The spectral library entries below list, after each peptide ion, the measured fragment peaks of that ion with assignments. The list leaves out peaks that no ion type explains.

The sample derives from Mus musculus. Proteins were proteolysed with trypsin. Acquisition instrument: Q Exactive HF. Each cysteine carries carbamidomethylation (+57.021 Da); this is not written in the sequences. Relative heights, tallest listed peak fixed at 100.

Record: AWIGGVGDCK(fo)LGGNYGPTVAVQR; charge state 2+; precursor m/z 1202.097
175.120(12) <y(1)>;230.129(15) <a(2)>;258.123(63) <b(2)>;303.178(31) <y(2)>;317.128(11) <CK(fo) internal>;402.246(30) <y(3)>;473.284(81) <y(4)>;572.349(11) <y(5)>;770.448(26) <y(7)>;827.472(71) <y(8)>;
990.531(29) <y(9)>;1104.579(11) <y(10)>;1161.586(24) <y(11)>;1218.619(100) <y(12)>;1331.717(43) <y(13)>;1647.803(19) <y(15)>;1819.902(38) <y(17)>;2032.989(10) <y(20)>;2034.002(16) <y(20) 13C>
Certainty: 0.90

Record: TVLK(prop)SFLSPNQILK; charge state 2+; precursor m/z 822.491
120.081(27) <imm. F>;147.113(14) <y(1)>;173.128(80) <a(2)>;201.123(71) <b(2)>;314.208(17) <b(3)>;340.163(24) <PNQ internal>;348.191(15) <SFL internal>;367.233(23) <LK(prop)S-H2O internal>;385.242(24) <LK(prop)S internal>;397.277(15) <VLK(prop) internal>;
453.244(26) <PNQI internal>;498.332(16) <b(4)>;712.432(97) <y(6)>;799.466(92) <y(7)>;912.546(53) <y(8)>;1059.618(38) <y(9)>;1146.644(100) <y(10)>;1443.869(15) <y(12)>
Certainty: 0.90